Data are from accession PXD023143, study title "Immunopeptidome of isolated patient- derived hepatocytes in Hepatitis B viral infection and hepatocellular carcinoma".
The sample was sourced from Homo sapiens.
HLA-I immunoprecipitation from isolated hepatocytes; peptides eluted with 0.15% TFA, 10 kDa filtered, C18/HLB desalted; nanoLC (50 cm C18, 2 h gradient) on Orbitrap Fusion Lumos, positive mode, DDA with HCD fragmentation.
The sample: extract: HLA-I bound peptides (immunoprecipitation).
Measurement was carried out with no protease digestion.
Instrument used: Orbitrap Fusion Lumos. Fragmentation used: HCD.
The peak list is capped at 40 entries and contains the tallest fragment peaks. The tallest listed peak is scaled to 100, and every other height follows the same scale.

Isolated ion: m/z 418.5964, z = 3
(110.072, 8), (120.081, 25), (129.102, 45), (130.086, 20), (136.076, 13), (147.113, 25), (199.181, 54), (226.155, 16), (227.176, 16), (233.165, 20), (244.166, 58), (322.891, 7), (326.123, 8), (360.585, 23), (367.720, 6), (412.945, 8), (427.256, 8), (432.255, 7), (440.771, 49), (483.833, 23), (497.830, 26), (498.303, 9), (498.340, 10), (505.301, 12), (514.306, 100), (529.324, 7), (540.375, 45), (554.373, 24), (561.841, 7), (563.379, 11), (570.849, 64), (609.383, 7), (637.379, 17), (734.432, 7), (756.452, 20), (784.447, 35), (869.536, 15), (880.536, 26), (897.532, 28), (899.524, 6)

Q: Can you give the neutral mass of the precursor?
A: 1252.767 Da, found by subtracting 1.00728 from the m/z and multiplying the difference by 3.

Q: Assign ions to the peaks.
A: 120.081 -> imm. F | 129.102 -> y1-H2O | 130.086 -> y1-NH3 | 147.113 -> y1 | 199.181 -> a2 | 226.155 -> y2-H2O | 227.176 -> b2 | 244.166 -> y2 | 432.255 -> y8-NH3 2+ | 440.771 -> y8 2+ | 505.301 -> y9-H2O 2+ | 514.306 -> y9 2+ | 529.324 -> int(FPRK) | 561.841 -> y10-H2O 2+ | 570.849 -> y10 2+ | 609.383 -> b5-H2O | 637.379 -> int(PRKPSA) | 880.536 -> y8

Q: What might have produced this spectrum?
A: ILFPRKPSAPK, 99%

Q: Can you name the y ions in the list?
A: y1, y2, y8, y9 and y10.

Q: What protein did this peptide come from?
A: Large ribosomal subunit protein eL13 (RPL13, P26373), residues 125 to 135.

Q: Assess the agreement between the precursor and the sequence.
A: Calculation gives m/z 418.5958, hence an error of +1.4 ppm.

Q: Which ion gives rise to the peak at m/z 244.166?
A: The ion y2 gives the peak at m/z 244.166; it corresponds to the last 2 residues (PK), charge 1+.